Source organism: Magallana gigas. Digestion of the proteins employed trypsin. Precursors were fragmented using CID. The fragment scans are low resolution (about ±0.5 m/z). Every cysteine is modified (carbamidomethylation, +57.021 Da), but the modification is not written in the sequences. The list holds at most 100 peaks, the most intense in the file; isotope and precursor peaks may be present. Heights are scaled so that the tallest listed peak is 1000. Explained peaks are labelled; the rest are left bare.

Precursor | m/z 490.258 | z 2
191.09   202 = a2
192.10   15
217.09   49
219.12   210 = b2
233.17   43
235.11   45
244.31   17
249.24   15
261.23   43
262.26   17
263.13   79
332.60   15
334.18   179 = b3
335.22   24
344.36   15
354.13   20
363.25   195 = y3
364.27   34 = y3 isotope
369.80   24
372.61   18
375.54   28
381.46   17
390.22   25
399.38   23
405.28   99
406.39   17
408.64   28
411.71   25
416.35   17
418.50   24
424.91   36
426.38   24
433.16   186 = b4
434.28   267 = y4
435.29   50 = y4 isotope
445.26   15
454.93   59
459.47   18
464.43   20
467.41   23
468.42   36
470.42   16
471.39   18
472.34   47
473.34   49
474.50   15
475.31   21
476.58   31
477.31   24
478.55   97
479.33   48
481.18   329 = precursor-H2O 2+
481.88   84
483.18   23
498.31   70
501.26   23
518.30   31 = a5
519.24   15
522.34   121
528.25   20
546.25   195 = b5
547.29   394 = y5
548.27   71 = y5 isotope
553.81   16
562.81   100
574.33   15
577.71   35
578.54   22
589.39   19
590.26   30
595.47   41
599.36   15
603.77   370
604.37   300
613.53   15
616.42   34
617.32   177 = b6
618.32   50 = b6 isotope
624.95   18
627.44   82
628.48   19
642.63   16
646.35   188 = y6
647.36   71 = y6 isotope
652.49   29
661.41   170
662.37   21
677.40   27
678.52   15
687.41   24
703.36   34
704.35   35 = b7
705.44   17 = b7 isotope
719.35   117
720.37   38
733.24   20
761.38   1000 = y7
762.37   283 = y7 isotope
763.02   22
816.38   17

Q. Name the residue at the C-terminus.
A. The residue is lysine (K).

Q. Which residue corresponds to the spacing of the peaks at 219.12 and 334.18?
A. Gap: 115.06 | Match: aspartate (D) | Residue mass: 115.03

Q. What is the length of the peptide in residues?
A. The peptide has 9 residues.

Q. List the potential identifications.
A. AFDVLASEK (firm, 99%)

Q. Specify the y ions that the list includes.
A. y3, y4, y5, y6 and y7.

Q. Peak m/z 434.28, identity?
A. m/z 434.28, ion y4, the last 4 residues (ASEK), charge 1+.